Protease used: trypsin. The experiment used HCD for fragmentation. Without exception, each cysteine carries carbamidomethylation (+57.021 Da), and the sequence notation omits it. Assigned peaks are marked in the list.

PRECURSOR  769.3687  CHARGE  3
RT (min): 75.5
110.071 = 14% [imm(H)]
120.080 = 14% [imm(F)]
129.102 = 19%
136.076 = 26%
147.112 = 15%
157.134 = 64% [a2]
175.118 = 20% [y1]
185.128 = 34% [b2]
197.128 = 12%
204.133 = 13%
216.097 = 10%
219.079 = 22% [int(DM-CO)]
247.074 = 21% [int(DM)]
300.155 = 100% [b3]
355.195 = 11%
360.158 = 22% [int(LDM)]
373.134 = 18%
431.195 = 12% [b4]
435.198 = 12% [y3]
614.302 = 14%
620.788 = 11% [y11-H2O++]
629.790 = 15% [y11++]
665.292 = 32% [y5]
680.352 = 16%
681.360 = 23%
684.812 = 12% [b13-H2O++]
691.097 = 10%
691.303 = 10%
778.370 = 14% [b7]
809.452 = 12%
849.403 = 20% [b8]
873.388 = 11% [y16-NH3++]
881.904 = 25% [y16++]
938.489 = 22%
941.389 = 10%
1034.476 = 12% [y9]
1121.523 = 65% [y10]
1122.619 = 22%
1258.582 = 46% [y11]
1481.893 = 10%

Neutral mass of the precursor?
2305.084 Da. Working: subtract the proton mass 1.00728 from the m/z, then multiply by 3.

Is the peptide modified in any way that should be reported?
None.

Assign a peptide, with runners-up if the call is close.
ALDMIFSAAQHSNAAITEMER
Certainty: 99%

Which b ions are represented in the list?
b2, b3, b4, b7 and b8.

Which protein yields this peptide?
FYVE, RhoGEF and PH domain-containing protein 2 (FGD2, Q7Z6J4), residues 276 to 296.

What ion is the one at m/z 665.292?
The m/z 665.292 peak is y5, meaning the last 5 residues (TEMER), charge 1+.